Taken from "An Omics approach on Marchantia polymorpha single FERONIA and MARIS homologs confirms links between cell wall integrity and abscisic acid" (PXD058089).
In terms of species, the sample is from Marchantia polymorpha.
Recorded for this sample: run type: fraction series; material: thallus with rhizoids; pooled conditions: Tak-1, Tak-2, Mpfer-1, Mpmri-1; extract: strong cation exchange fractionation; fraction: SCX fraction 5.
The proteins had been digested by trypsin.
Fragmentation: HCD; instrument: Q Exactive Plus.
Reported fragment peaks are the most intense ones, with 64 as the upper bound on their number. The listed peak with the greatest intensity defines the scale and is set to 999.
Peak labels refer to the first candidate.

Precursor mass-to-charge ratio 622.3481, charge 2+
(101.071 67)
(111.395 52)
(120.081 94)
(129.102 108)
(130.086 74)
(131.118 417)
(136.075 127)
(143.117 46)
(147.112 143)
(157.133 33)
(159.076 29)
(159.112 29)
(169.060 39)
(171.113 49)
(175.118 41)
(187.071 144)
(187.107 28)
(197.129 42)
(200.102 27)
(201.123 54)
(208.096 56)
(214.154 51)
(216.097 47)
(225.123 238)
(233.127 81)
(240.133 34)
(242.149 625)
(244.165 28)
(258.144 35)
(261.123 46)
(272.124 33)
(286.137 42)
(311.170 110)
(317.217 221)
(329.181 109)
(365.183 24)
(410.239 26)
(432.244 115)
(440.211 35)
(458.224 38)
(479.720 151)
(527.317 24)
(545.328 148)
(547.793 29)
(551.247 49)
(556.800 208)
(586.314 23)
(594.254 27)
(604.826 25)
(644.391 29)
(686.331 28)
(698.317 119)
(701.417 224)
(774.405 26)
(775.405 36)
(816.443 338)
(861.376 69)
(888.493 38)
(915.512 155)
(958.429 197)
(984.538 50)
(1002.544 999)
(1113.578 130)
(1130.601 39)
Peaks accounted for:
147.112	y1
317.217	y3
432.244	y4
545.328	y5
644.391	y6
701.417	y7
816.443	y8
915.512	y9
1002.544	y10
1130.601	y11
242.149	b2
329.181	b3
129.102	y1-H2O
130.086	y1-NH3
527.317	y5-H2O
984.538	y10-H2O
1113.578	y11-NH3
556.800	y11-H2O++
225.123	b2-NH3
311.170	b3-H2O
410.239	b4-H2O
214.154	a2
143.117	internal GI-CO
159.112	internal SV-CO
171.113	internal GI
187.107	internal SV
216.097	internal QS
272.124	internal VDG
286.137	internal IDG
101.071	immonium Q
Putative peptide: IQSVDGVIDGIK
Chance of being right: 0.99
Formula: C54H94N14O19; Monoisotopic mass: 1242.6820 Da; Backbone bonds with an ion: 10 of 11; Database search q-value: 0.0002